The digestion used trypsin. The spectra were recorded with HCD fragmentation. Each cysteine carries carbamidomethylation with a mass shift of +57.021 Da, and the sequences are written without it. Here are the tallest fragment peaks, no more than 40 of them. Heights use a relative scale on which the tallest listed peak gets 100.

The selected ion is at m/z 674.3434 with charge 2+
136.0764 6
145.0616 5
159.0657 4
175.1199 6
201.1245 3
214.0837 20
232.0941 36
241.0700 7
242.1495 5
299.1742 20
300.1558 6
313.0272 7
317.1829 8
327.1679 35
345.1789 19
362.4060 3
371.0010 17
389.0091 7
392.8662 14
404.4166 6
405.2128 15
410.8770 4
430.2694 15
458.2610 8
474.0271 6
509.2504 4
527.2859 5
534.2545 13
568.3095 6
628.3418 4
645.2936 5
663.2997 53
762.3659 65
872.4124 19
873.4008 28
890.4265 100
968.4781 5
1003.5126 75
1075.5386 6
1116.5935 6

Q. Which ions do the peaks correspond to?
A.
175.12  y1
405.21  y3
534.25  y4
663.30  y5
762.37  y6
890.43  y7
1003.51  y8
1116.59  y9
145.06  b2
232.09  b3
345.18  b4
458.26  b5
645.29  y5-18
872.41  y7-18
873.40  y7-17
214.08  b3-18
327.17  b4-18
568.31  b6-18
317.18  a4
430.27  a5
201.12  internal SL
242.15  internal LQ

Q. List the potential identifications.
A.
1. SGSLLQVEETER - confident, 99%

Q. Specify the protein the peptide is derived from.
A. Protein phosphatase Slingshot homolog 1 (SSH1, Q8WYL5), residues 581 to 592.